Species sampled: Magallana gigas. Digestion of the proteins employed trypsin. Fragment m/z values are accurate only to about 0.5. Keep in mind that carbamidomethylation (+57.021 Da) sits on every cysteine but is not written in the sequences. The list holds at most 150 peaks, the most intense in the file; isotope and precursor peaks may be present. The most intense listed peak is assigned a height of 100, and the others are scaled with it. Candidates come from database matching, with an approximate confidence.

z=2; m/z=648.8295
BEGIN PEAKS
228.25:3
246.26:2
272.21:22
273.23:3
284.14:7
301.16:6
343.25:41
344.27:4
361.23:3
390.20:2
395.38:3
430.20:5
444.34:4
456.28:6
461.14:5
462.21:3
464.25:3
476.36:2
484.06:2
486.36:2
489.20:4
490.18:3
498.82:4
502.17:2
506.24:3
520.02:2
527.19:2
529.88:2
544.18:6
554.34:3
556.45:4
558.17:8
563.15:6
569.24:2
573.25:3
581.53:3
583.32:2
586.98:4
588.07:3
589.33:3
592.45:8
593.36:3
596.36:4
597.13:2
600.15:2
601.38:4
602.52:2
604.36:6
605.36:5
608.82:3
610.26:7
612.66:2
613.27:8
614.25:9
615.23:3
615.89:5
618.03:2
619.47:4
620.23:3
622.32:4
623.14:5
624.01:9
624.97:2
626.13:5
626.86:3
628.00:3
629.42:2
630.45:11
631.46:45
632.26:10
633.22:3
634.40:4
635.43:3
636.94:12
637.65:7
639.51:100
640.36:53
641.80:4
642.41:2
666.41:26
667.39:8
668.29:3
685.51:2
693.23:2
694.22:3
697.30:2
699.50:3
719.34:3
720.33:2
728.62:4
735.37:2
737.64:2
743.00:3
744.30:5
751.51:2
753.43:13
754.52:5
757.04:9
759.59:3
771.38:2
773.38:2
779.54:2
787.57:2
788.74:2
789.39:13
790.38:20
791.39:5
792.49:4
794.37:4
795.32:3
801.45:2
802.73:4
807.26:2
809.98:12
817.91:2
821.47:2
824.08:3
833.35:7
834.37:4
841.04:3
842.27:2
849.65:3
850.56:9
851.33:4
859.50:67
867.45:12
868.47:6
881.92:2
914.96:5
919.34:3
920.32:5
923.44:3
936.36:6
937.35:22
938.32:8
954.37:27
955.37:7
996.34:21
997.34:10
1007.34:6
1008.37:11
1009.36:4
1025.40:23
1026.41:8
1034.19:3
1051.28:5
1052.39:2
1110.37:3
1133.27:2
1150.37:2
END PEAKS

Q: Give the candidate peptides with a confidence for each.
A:
#1 GNEENSPLLAPR - 99%

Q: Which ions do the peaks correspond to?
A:
639.51 prec-18^2
631.46 b6
343.25 y3
954.37 b9
666.41 y6
1025.40 b10
272.21 y2
937.35 b9-17
996.34 y9
753.43 y7
867.45 y8
1008.37 b10-17
997.34 y9 M+1
614.25 b6-17
850.56 y8-17
613.27 b6-18
938.32 b9-17 M+1
1026.41 b10 M+1
667.39 y6 M+1
955.37 b9 M+1
284.14 b3-17
456.28 y4
868.47 y8 M+1
544.18 b5
301.16 b3
430.20 b4
754.52 y7 M+1
1009.36 b10-17 M+1
615.23 b6-17 M+1
527.19 b5-17

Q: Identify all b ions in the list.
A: b3, b4, b5, b6, b9 and b10.

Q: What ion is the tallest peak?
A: The peak at m/z 639.51 is prec-18^2: the whole peptide after loss of water.